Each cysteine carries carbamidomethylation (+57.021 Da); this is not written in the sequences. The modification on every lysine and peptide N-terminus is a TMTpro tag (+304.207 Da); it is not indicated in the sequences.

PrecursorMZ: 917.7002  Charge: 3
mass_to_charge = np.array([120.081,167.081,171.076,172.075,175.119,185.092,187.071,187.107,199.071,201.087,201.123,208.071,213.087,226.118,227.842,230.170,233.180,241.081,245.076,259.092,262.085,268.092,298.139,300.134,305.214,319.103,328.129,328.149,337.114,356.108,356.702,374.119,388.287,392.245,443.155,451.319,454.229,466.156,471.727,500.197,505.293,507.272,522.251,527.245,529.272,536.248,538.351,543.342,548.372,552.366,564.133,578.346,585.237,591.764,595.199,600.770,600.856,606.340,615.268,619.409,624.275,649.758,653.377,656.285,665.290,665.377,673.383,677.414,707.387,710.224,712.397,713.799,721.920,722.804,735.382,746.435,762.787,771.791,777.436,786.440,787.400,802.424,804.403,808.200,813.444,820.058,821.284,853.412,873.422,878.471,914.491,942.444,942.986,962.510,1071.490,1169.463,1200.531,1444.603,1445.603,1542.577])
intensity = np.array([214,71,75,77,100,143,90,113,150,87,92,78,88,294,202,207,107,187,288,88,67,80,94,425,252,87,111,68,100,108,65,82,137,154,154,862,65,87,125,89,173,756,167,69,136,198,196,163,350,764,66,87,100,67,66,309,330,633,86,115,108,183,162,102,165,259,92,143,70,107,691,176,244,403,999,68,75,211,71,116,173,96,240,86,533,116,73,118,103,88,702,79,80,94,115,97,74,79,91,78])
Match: SDVES(ph)S(ph)S(ph)EEEDVTTCTK
Estimated confidence: 0.95
Molecular formula: C89[13C]14H172N21[15N]4O53P3S | Monoisotopic mass: 2750.0817 Da | Matched intensity: 38% | Cleavages seen: 9 of 16 | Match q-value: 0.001 | Protein's organism: Homo sapiens | Residues the ladder does not order: S5-V12
Peak identities: [(305.21, "intact tag"), (356.11, "internal EED-H2O"), (356.70, "y3++"), (374.12, "internal EED"), (392.25, "b1"), (451.32, "y1"), (507.27, "b2"), (552.37, "y2"), (578.35, "a3"), (606.34, "b3"), (707.39, "a4"), (712.40, "y3"), (735.38, "b4"), (804.40, "b5-H3PO4"), (813.44, "y4"), (914.49, "y5")]

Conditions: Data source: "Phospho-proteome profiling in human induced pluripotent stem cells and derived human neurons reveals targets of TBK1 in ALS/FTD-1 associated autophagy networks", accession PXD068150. The sample comes from Homo sapiens. Experimental condition: method: TMTpro 18-plex, Orbitrap HCD MS2. Proteolysis: trypsin. Fragmentation was carried out by HCD.